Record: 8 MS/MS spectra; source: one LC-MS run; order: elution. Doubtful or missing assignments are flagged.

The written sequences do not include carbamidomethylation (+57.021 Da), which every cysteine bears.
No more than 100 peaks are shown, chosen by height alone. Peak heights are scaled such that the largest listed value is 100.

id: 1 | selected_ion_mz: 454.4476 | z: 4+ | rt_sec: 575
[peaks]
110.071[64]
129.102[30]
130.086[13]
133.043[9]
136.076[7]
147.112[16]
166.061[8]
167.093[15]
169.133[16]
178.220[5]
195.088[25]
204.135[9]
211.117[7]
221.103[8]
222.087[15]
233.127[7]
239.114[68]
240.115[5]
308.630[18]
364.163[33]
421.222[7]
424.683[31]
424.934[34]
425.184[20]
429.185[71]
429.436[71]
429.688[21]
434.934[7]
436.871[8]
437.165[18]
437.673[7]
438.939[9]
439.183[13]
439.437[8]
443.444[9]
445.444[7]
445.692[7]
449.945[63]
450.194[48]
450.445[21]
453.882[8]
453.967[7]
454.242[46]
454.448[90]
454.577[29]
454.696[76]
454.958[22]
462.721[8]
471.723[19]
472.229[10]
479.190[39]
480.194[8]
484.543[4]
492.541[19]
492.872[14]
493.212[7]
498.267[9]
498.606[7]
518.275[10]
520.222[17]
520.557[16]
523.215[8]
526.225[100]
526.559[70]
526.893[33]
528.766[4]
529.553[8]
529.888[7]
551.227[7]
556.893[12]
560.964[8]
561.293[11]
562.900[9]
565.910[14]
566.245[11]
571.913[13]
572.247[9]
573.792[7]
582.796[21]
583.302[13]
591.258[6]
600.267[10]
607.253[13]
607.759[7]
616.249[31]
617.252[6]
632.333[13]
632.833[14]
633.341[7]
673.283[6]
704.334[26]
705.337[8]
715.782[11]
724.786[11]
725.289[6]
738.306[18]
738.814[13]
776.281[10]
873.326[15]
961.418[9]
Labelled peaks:
110.07	immonium H
129.10	y1-18
130.09	y1-17
133.04	immonium C(cam)
136.08	immonium Y
147.11	y1
204.14	y2
211.12	a2
221.10	b2-18
239.11	b2
240.12	b2 isotope
308.63	y5^2+
364.16	y3
425.18	int. HTGE
429.19	y14^4+
429.44	y14^4+ isotope
429.69	y14^4+ 2nd isotope
437.17	y7^2+
437.67	y7^2+ isotope
449.95	parent-18^4+
450.19	parent-17^4+
450.45	parent-17^4+ isotope
454.45	parent^4+
454.70	parent^4+ isotope
462.72	b8-18^2+
471.72	b8^2+
472.23	b8^2+ isotope
479.19	y4
480.19	y4 isotope
484.54	b12^3+
492.54	y12^3+
492.87	y12^3+ isotope
493.21	y12^3+ 2nd isotope
526.23	b5
556.89	b14^3+
571.91	y14^3+
572.25	y14^3+ isotope
591.26	b10-18^2+
600.27	b10^2+
616.25	y5
617.25	y5 isotope
738.31	y12^2+
738.81	y12^2+ isotope
776.28	y6
873.33	y7
Proposed peptide: THTGERPYPCHDCGK
P(correct): 99%
Other candidates: none found
Molecular formula: C74H111N25O25S2 | Calculated mass: 1813.7624 Da | Error: -0.6 ppm | Observed mass: 1813.761 Da | Order not shown by the fragments: G4-E5, R6-Y8

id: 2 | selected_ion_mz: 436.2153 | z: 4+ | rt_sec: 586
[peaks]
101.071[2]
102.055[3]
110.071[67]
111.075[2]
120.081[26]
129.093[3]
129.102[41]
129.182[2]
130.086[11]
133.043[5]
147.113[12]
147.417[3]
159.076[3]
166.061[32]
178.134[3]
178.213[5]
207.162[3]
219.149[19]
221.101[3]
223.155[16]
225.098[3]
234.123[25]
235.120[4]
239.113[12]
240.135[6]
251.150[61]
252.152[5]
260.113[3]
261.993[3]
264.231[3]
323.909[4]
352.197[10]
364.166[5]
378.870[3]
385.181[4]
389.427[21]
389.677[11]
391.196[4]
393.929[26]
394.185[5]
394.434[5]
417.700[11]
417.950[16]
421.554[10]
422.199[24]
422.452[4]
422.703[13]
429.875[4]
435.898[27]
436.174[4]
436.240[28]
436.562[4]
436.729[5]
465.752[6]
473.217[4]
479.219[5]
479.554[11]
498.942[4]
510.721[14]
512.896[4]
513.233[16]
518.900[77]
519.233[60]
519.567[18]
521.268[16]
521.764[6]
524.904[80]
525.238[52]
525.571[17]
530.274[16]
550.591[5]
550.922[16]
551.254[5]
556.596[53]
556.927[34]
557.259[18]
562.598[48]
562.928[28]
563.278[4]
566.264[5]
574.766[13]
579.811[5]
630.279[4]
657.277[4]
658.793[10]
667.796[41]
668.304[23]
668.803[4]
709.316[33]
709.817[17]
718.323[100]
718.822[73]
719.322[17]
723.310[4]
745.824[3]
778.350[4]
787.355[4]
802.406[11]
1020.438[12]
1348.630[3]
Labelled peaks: no assignments
Proposed peptide: none found
Observed mass: 1740.832 Da

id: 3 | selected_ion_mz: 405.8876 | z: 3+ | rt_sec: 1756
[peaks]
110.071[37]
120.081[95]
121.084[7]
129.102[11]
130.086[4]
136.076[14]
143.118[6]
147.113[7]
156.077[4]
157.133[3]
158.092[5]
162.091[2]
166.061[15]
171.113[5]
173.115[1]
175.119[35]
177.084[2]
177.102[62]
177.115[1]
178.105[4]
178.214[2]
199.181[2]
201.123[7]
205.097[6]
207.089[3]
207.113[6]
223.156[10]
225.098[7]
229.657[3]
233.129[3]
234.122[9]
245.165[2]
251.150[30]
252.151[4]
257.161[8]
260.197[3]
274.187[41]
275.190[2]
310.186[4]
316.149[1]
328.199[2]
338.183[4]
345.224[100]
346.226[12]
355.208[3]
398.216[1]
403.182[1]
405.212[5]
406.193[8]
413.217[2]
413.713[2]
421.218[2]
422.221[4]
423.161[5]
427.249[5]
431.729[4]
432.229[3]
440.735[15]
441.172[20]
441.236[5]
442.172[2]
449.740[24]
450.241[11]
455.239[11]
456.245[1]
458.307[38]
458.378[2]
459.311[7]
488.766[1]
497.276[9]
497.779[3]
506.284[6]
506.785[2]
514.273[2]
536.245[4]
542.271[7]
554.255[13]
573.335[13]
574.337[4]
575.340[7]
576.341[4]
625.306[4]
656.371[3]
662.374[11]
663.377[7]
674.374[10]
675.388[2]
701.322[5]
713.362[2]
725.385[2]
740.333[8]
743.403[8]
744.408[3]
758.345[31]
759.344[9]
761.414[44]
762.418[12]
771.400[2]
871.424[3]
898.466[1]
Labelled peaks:
110.07	immonium H
120.08	immonium F
121.08	immonium F isotope
143.12	int. AV-28
158.09	y1-17
171.11	int. AV
173.12	y3^2+
175.12	y1
177.10	a2
178.11	a2 isotope
205.10	b2
207.09	int. HS-18
223.16	int. IH-28
225.10	int. HS
229.66	y4^2+
251.15	int. IH
252.15	int. IH isotope
257.16	y2-17
274.19	y2
275.19	y2 isotope
328.20	y3-17
338.18	int. IHS
345.22	y3
346.23	y3 isotope
398.22	int. FIH
427.25	a4
440.74	y8-18^2+
441.17	int. HSTD
441.24	y8-18^2+ isotope
442.17	int. HSTD isotope
449.74	y8^2+
450.24	y8^2+ isotope
455.24	b4
456.25	b4 isotope
458.31	y4
459.31	y4 isotope
497.28	y9-18^2+
497.78	y9-18^2+ isotope
506.28	y9^2+
506.79	y9^2+ isotope
514.27	a5
542.27	b5
573.34	y5
574.34	y5 isotope
625.31	b6-18
656.37	y6-18
740.33	b7-18
743.40	y7-18
744.41	y7-18 isotope
758.35	b7
759.34	b7 isotope
761.41	y7
762.42	y7 isotope
871.42	b8
898.47	y8
Proposed peptide: GFIHSTDLAVR
P(correct): 98%
Other candidates: none found
Molecular formula: C54H86N16O16 | Calculated mass: 1214.6408 Da | Error: +0.2 ppm | Observed mass: 1214.641 Da | Order not shown by the fragments: G1-F2

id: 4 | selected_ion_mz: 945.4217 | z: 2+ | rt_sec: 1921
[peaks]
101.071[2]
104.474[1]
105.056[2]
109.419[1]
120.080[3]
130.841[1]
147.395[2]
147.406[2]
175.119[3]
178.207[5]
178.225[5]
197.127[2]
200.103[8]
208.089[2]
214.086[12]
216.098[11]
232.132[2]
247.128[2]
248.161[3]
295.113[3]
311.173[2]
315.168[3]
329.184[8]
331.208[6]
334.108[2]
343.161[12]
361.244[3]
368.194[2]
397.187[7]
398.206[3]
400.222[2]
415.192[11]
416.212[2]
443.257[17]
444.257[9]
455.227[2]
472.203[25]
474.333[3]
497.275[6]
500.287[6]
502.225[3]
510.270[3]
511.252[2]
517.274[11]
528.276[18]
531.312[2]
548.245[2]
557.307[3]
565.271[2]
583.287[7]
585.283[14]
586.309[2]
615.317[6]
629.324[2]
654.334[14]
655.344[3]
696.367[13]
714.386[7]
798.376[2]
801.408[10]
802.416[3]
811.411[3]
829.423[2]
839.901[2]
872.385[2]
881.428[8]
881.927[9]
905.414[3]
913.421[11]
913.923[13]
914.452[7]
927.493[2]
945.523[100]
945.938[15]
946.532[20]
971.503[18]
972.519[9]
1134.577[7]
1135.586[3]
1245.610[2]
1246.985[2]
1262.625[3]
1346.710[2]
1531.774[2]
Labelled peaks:
101.07	immonium Q
120.08	immonium F
175.12	y1
295.11	b2
331.21	y3
334.11	int. M[Oxidation]GE
343.16	int. GEGV
517.27	y5
654.33	y6
655.34	y6 isotope
798.38	y14^2+
801.41	y7
802.42	y7 isotope
913.42	parent-64^2+
913.92	parent-64^2+ isotope
971.50	y9
972.52	y9 isotope
1134.58	y10
1135.59	y10 isotope
1245.61	y11-17
1262.63	y11
Proposed peptide: FM[Oxidation]GEM[Oxidation]QYGLFHGEGVR
P(correct): 99%
Other candidates: none found
Molecular formula: C83H120N22O25S2 | Calculated mass: 1888.8236 Da | Error: +2.8 ppm | Observed mass: 1888.829 Da | Order not shown by the fragments: F1-M2, G3-M5, G8-L9, G12-E13, G14-V15

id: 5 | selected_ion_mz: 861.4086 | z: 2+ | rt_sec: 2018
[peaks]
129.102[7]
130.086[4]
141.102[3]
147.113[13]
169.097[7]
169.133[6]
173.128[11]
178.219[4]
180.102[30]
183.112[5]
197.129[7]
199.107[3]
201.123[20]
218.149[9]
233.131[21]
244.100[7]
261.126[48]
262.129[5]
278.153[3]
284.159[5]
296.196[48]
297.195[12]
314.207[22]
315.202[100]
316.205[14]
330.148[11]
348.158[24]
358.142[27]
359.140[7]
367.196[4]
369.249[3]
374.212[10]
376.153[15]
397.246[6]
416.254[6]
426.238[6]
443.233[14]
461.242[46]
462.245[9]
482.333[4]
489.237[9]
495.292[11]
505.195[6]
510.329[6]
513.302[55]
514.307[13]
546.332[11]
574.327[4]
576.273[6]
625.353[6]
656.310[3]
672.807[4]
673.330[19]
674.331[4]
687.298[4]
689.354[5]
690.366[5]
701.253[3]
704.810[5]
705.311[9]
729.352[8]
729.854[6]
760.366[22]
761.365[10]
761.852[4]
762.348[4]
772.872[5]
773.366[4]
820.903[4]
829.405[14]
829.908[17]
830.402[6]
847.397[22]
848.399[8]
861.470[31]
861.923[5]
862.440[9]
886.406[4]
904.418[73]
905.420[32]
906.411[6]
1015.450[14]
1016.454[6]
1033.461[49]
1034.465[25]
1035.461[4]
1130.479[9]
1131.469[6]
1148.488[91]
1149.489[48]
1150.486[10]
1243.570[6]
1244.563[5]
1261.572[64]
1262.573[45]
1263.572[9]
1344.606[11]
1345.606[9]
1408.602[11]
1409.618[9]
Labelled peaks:
129.10	y1-18
130.09	y1-17
141.10	int. PA-28
147.11	y1
169.10	int. PA
173.13	a2
183.11	b2-18
199.11	int. PT
201.12	b2
218.15	y2
233.13	int. LM[Oxidation]-28
261.13	int. LM[Oxidation]
262.13	int. LM[Oxidation] isotope
296.20	b3-18
297.20	y3-18
314.21	b3
315.20	y3
316.21	y3 isotope
330.15	int. SLM[Oxidation]-18
348.16	int. SLM[Oxidation]
359.14	int. CPT
367.20	int. PTPA
374.21	int. LM[Oxidation]L
376.15	int. M[Oxidation]LD
397.25	b4-64
416.25	y4
443.23	b4-18
461.24	b4
462.25	b4 isotope
489.24	int. LM[Oxidation]LD
495.29	y5-18
505.20	int. M[Oxidation]LDE
510.33	b5-64
513.30	y5
514.31	y5 isotope
546.33	a5
574.33	b5
625.35	b6-64
656.31	y6-17
672.81	y13-64^2+
673.33	y6
674.33	y6 isotope
689.35	b6
704.81	y13^2+
705.31	y13^2+ isotope
760.37	y7
761.37	y7 isotope
829.41	parent-64^2+
829.91	parent-64^2+ isotope
830.40	parent-64^2+ 2nd isotope
847.40	y8
848.40	y8 isotope
886.41	y9-18
904.42	y9
905.42	y9 isotope
906.41	y9 2nd isotope
1015.45	y10-18
1016.45	y10-18 isotope
1033.46	y10
1034.47	y10 isotope
1035.46	y10 2nd isotope
1130.48	y11-18
1131.47	y11-18 isotope
1148.49	y11
1149.49	y11 isotope
1150.49	y11 2nd isotope
1243.57	y12-18
1244.56	y12-18 isotope
1261.57	y12
1262.57	y12 isotope
1263.57	y12 2nd isotope
1344.61	y13-64
1345.61	y13-64 isotope
1408.60	y13
1409.62	y13 isotope
Proposed peptide: LSLM[Oxidation]LDEGSSCPTPAK
P(correct): 99%
Other candidates: none found
Molecular formula: C71H120N18O27S2 | Calculated mass: 1720.8012 Da | Error: +0.9 ppm | Observed mass: 1720.803 Da | Order not shown by the fragments: L1-S2

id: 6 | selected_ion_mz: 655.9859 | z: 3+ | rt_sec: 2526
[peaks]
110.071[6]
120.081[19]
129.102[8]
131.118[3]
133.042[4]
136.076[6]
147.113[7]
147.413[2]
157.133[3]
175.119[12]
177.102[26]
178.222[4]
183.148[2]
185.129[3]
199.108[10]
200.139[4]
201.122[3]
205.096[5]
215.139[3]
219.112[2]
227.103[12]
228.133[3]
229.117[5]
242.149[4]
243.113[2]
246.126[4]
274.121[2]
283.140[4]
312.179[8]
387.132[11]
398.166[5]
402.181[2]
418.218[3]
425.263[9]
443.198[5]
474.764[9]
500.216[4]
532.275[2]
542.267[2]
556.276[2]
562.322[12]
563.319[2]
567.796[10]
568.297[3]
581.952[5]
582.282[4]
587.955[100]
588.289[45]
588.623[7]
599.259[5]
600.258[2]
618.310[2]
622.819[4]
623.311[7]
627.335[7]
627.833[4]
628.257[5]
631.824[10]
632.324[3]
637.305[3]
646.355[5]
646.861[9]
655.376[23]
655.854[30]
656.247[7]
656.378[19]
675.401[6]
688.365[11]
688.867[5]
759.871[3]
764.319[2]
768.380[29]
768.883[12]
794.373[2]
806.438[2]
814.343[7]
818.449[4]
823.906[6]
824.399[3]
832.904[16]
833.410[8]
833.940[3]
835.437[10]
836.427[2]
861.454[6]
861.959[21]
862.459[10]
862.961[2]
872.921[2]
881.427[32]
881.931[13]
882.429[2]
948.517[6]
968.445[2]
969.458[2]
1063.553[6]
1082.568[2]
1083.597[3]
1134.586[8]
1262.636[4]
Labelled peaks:
110.07	immonium H
120.08	immonium F
133.04	immonium C(cam)
175.12	y1
177.10	a2
199.11	int. PE-28
201.12	int. DI-28
205.10	b2
227.10	int. PE
229.12	int. DI
242.15	int. LQ
246.13	int. CL-28
274.12	int. CL
312.18	y2
387.13	int. PEC
402.18	int. CLQ
418.22	y6^2+
425.26	y3
474.76	y7^2+
500.22	int. PECL
532.28	y8^2+
562.32	y4
563.32	y4 isotope
567.80	y9^2+
568.30	y9^2+ isotope
587.96	y14^3+
588.29	y14^3+ isotope
588.62	y14^3+ 2nd isotope
622.82	y10-18^2+
623.31	y10-17^2+
631.82	y10^2+
632.32	y10^2+ isotope
675.40	y5
688.37	y11^2+
688.87	y11^2+ isotope
759.87	y12-17^2+
768.38	y12^2+
768.88	y12^2+ isotope
814.34	b7-18
823.91	y13-18^2+
824.40	y13-18^2+ isotope
832.90	y13^2+
833.41	y13^2+ isotope
835.44	y6
836.43	y6 isotope
872.92	y14-17^2+
881.43	y14^2+
881.93	y14^2+ isotope
882.43	y14^2+ 2nd isotope
948.52	y7
1063.55	y8
1134.59	y9
1262.64	y10
Proposed peptide: GFPECLQADICLHLHR
P(correct): 99%
Other candidates: none found
Molecular formula: C85H132N26O24S2 | Calculated mass: 1964.9349 Da | Error: +0.5 ppm | Observed mass: 1964.936 Da | Order not shown by the fragments: G1-F2

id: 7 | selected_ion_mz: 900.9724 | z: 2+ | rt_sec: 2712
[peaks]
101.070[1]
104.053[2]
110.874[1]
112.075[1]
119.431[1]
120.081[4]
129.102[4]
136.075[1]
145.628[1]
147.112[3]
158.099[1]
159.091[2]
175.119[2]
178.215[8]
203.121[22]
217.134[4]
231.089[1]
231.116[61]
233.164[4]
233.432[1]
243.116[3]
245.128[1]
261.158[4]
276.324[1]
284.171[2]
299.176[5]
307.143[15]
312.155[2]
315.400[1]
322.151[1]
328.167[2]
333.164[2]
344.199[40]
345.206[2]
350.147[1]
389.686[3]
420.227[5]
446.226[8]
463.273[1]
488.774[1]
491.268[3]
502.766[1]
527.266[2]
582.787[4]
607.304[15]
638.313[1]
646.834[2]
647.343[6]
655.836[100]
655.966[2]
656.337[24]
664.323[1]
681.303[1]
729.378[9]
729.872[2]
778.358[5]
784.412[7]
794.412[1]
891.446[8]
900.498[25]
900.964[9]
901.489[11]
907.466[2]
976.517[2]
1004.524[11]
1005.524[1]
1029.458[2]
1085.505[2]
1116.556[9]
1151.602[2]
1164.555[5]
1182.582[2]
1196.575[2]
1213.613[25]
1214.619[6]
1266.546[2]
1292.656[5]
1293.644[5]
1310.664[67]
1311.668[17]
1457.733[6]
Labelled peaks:
101.07	immonium Q
104.05	immonium M
120.08	immonium F
129.10	y1-18
147.11	y1
203.12	a2
217.13	int. FP-28
231.12	b2
233.16	int. IF-28
245.13	int. FP
261.16	int. IF
307.14	y2
344.20	b3
345.21	b3 isotope
420.23	y3
463.27	a4
491.27	b4
527.27	int. PPGFQ
607.30	y10^2+
655.84	y11^2+
656.34	y11^2+ isotope
664.32	int. PPGFQH
681.30	int. PGFQHN
784.41	y6
900.96	parent^2+
1116.56	y9
1196.58	y10-17
1213.61	y10
1214.62	y10 isotope
1310.66	y11
1311.67	y11 isotope
1457.73	y12
Proposed peptide: MVIFPPGFQHNLLCK
P(correct): 99%
Other candidates: none found
Molecular formula: C84H129N21O19S2 | Calculated mass: 1799.9215 Da | Error: +4.9 ppm | Observed mass: 1799.930 Da | Order not shown by the fragments: M1-V2, G7-Q9, H10-L12

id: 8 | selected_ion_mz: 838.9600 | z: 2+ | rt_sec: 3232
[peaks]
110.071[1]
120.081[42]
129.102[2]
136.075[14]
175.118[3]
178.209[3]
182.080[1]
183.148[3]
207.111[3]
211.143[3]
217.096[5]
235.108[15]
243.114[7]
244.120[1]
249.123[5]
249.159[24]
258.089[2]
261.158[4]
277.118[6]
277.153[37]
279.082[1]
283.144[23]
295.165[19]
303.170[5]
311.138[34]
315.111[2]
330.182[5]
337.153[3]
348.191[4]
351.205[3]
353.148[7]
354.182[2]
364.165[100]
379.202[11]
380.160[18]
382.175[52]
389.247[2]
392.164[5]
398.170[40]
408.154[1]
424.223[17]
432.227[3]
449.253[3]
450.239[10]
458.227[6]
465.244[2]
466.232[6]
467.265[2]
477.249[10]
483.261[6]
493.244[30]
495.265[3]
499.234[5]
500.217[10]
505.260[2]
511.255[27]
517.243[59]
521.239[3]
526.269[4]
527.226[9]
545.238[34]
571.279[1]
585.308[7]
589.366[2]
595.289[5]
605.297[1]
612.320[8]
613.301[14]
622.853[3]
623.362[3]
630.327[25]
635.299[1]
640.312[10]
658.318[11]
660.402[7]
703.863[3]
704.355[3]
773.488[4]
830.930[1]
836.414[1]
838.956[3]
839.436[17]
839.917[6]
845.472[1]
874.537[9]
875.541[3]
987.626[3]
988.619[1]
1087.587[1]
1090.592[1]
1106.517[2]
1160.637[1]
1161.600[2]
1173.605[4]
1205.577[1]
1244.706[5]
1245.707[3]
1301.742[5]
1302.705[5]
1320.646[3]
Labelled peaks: no assignments
Proposed peptide: unidentified
Observed mass: 1675.905 Da

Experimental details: Conditions of this sample: run type: standard; material: synthetic tryptic peptide pool. Acquisition details: instrument Orbitrap Fusion ETD, fragmentation HCD. Sample: chemically synthesised peptides.